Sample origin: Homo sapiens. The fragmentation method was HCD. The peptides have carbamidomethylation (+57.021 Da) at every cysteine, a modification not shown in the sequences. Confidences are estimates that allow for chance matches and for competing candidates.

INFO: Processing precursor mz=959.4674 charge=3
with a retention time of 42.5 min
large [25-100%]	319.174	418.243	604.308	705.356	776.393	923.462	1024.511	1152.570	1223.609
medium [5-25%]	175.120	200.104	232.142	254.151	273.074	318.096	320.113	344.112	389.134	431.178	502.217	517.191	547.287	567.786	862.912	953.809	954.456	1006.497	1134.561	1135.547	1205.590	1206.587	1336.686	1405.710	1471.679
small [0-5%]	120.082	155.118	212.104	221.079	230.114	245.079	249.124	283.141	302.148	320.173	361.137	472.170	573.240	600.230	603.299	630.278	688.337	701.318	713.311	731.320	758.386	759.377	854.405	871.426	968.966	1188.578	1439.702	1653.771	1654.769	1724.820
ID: CNPN[+0.9840]GVGPWKLRCLAQTFATGEVSGR, 0.55 / CN[+0.9840]PNGVGPWKLRCLAQTFATGEVSGR, 0.30
Protein: Phenylethanolamine N-methyltransferase (PNMT, P11086)
Observed mass: 2875.380 Da
What each peak is (best match): 175.120 = y1; 232.142 = y2; 319.174 = y3; 418.243 = y4; 547.287 = y5; 604.308 = y6; 705.356 = y7; 776.393 = y8; 923.462 = y9; 1024.511 = y10; 1152.570 = y11; 1223.609 = y12; 1336.686 = y13; 302.148 = y3-NH3; 758.386 = y8-H2O; 1006.497 = y10-H2O; 1134.561 = y11-H2O; 1135.547 = y11-NH3; 567.786 = y11-H2O^2+; 1205.590 = y12-H2O; 603.299 = y12-H2O^2+; 1206.587 = b11-H2O; 854.405 = b15-NH3^2+; 968.966 = b17-NH3^2+; 200.104 = internal-AQ; 212.104 = internal-NP; 230.114 = internal-QT; 249.124 = internal-TF; 254.151 = internal-VGP; 120.082 = immonium F